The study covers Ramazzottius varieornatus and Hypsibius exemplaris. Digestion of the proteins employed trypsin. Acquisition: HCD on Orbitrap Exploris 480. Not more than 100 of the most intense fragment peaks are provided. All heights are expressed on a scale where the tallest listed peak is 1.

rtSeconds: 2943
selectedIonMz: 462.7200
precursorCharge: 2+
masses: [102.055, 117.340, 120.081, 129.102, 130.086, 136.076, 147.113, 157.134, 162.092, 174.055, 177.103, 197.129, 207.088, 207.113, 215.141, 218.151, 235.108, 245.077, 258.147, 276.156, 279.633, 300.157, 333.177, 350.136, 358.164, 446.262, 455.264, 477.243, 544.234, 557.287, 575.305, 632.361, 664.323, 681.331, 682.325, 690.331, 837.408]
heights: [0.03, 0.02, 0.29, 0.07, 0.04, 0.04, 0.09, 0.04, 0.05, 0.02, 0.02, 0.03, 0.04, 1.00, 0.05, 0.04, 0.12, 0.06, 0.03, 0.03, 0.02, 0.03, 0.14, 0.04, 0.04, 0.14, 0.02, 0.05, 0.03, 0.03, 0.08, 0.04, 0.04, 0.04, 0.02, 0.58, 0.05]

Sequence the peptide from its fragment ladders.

The precursor ion at m/z 462.7200 carries charge 2+, so its neutral mass is 923.425 Da.

y series | from C-terminus | start H2O + H+ (19.018):
y1 147.113: +128.095 = K
y2 276.156: +129.043 = E
y3 333.177: +57.021 = G
y4 446.262: +113.085 = L/I
y5 575.305: +129.043 = E
y6 690.331: +115.026 = D
Delta (MH+ - last y): 234.10 = a gap that fits A + Y, or F + S, or H + P (order open)

With a proton (1.007) as the starting point, the b ladder from the N-terminus reads:
b2 235.108: +234.101 = a gap that fits A + Y, or F + S, or H + P (order open)
b3 350.136: +115.028 = D

What the steps support is [234.101 Da]DELGEK; they leave the rest open. Leu and Ile weigh the same, so both are written L.

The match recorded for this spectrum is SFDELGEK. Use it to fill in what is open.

Gap 234.101 -> SF (234.100)
Total: 923.424 Da calculated, 923.425 Da from the precursor.

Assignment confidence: 0.99
Interpreted peaks: 147.113 -> y1; 276.156 -> y2; 333.177 -> y3; 446.262 -> y4; 575.305 -> y5; 690.331 -> y6; 235.108 -> b2; 350.136 -> b3; 129.102 -> y1-H2O; 130.086 -> y1-NH3; 258.147 -> y2-H2O; 207.113 -> a2; 245.077 -> int. DE; 300.157 -> int. ELG; 358.164 -> int. DEL; 102.055 -> immonium E; 120.081 -> immonium F